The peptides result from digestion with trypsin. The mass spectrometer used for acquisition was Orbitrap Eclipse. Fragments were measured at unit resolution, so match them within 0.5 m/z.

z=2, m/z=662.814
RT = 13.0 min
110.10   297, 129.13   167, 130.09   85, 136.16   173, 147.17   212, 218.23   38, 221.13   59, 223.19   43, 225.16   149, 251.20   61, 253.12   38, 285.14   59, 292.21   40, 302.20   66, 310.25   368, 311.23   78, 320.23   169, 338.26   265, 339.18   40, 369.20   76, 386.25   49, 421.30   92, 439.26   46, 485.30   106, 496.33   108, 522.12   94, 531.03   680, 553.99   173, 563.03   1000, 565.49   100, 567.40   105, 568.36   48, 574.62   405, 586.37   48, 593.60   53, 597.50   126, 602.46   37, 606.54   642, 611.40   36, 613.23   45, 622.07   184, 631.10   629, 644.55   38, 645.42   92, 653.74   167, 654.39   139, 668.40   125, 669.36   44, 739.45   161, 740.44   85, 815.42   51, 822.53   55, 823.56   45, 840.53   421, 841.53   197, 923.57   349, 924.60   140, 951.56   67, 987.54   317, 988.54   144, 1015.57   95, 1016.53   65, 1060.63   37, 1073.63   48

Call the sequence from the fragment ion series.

In neutral form, the 2+ precursor at m/z 662.814 has a mass of 1323.613 Da.

The y ladder begins at 19.018 (water plus a proton) and is read from the C-terminus:
y1 147.17: +128.15 = K/Q
y3 439.26: +292.09 = a gap that may be E + Y (this step gives no order)
y4 496.33: +57.07 = G
y5 567.40: +71.07 = A
y6 668.40: +101.00 = T
y7 739.45: +71.05 = A
y8 840.53: +101.08 = T
y9 987.54: +147.01 = tentatively F, or M(+15.99)
Final y -> MH+: 337.08 = a gap, left open

The b series goes from the N-terminus, and its starting value is a proton (1.007):
b? 338.26: +337.25 = a gap, left open
b? 485.30: +147.04 = tentatively F, or M(+15.99)
b? 586.37: +101.07 = T
b? 1015.57: +429.20 = a gap, left open
Subtract the last b ion from the whole peptide (MH+, less water): 291.04 = a gap that may be C(+57.02) + M, or K/Q + Y (this step gives no order)

Given the precursor mass, the b ion at 1015.57 and the y ion at 439.26 break bonds that are 129.20 apart: E
Given the precursor mass, the b ion at 1015.57 and the y ion at 147.17 break bonds that are 162.89 apart: Y

Putting the steps together: [337.25 Da][147.04 Da]TATAGEY(K/Q). This is not a full sequence.

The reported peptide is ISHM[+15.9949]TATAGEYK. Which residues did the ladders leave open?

- ISH: calculated 337.175, observed 337.25
- M[+15.9949]: calculated 147.035, observed 147.04
Its calculated mass is 1323.613 Da, and the precursor gives 1323.613.

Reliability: very strong
Peak annotations:
y10²⁺ 563.03
y11²⁺ 606.54
y8 840.53
y2 or a3 310.25
y9 987.54
imm(H) 110.10
b3 338.26
y1 147.17
y8+i 841.53
imm(Y) 136.16
y10-H2O²⁺ 553.99
b3-H2O 320.23
parent-H2O²⁺ 653.74
y1-H2O 129.13
y7 739.45
y9+i 988.54
y11-H2O²⁺ 597.50
y6 668.40
y4 496.33
b4 485.30
y5 567.40
b10 1015.57
b10+i 1016.53
y8-H2O 822.53
b5 586.37
y3 439.26
y6+i 669.36
y2-H2O 292.21